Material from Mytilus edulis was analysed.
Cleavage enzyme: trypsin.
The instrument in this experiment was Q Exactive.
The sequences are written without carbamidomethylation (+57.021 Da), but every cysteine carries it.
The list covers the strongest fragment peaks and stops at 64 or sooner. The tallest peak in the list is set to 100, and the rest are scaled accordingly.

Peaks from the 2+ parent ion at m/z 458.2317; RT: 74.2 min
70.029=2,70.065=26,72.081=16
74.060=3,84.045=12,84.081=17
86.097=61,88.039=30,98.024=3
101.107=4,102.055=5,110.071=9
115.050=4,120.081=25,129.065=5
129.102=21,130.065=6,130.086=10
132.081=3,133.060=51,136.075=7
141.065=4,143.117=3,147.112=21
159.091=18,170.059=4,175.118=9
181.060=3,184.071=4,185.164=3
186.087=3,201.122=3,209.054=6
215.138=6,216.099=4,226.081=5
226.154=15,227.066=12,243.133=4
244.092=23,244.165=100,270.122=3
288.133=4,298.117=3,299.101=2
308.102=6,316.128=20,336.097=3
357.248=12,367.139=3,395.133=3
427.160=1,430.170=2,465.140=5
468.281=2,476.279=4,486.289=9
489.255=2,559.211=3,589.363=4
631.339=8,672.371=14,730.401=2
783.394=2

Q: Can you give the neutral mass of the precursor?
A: Neutral mass = 2 × (m/z − 1.00728) = 914.449 Da.

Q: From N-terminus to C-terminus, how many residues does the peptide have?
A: Number of residues: 7.

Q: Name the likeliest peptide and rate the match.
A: {"DQWEIPK": "99%"}

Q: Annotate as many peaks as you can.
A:
70.065,immonium P
84.045,immonium E-H2O
84.081,immonium K-NH3
86.097,immonium L/I
88.039,a1
101.107,immonium K
102.055,immonium E
129.102,y1-H2O
130.086,y1-NH3
147.112,y1
159.091,immonium W
215.138,internal-EI-CO
216.099,a2
226.081,b2-H2O
226.154,y2-H2O
227.066,b2-NH3
243.133,internal-EI
244.092,b2
244.165,y2
288.133,internal-WE-CO
298.117,internal-WE-H2O
316.128,internal-WE
357.248,y3
430.170,b3
468.281,y4-H2O
486.289,y4
559.211,b4
672.371,y5
783.394,y6-NH3

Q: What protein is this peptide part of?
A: Tyrosine-protein kinase (MEDL_67357, A0A8S3VDI7), residues 247 to 253.

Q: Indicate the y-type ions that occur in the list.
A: y1, y2, y3, y4 and y5.

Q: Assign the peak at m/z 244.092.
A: The ion b2 accounts for m/z 244.092: the first 2 residues (DQ), charge 1+.

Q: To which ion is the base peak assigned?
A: What appears at m/z 244.165 is y2, namely the last 2 residues (PK), charge 1+.